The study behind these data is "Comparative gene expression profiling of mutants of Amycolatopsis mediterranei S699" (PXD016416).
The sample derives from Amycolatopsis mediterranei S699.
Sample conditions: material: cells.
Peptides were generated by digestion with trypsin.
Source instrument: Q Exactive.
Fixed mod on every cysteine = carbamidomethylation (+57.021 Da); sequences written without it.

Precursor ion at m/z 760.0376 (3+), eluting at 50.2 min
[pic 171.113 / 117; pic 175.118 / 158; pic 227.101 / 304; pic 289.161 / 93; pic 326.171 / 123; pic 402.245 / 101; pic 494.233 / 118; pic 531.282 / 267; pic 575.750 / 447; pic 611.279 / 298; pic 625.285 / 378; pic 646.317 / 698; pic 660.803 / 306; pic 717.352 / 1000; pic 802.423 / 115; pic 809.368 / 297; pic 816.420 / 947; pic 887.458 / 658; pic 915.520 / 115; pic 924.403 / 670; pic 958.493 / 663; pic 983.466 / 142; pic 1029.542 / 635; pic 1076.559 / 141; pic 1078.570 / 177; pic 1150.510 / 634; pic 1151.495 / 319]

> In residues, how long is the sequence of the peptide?
21 amino acid residues.

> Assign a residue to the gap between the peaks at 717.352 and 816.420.
The match is valine (V): gap 99.068, residue mass 99.068.

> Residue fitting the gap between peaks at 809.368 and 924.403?
With a residue mass of 115.027, aspartate (D) matches the gap of 115.035.

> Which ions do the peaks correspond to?
175.118 y1+
289.161 y2+
402.245 y3+
531.282 y4+
646.317 y5+
717.352 y6+
816.420 y7+
887.458 y8+
958.493 y9+
1029.542 y10+
494.233 b4+
809.368 b7+
924.403 b8+
1150.510 b10+
575.750 b10++
625.285 b11++
660.803 b12++
171.113 int(VA)
227.101 int(PE)
326.171 int(PEV)

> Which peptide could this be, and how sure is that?
DQHLSEVDPEVAAAVADELNR (confident, 99%)